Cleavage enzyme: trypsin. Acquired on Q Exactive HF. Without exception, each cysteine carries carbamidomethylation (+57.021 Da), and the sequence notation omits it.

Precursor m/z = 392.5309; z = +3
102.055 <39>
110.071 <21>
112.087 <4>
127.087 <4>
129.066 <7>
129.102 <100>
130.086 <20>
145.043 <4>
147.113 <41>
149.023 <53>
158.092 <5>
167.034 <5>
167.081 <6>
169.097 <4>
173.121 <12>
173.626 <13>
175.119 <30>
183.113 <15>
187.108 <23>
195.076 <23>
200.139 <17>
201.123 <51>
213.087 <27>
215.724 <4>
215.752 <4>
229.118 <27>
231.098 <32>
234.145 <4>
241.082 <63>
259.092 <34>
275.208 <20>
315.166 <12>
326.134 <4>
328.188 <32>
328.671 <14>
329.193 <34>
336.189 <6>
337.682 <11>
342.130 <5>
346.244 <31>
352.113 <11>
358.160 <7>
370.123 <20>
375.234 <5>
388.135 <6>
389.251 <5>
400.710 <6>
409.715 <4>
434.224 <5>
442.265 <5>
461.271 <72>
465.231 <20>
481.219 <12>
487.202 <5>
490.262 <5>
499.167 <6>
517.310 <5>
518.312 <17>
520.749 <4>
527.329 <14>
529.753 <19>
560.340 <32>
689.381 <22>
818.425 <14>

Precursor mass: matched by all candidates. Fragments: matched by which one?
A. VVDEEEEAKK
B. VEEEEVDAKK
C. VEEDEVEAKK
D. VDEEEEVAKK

B, which is VEEEEVDAKK. For the b and y ions, the match counts are 4 for A, 12 for B, 8 for C and 4 for D.

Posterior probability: 99%
Interpreted peaks: 129.102 [y1-H2O], 461.271 [y4], 201.123 [a2], 147.113 [y1], 102.055 [immonium E], 560.340 [y5], 346.244 [y3], 229.118 [b2], 689.381 [y6], 370.123 [int. EEE-H2O], 465.231 [y8-H2O++], 130.086 [y1-NH3], 275.208 [y2], 529.753 [y9-H2O++], 818.425 [y7], 173.626 [y3++], 315.166 [int. DAK], 358.160 [b3], 400.710 [y7-H2O++], 388.135 [int. EEE], 336.189 [y6-H2O++], 487.202 [b4], 409.715 [y7++]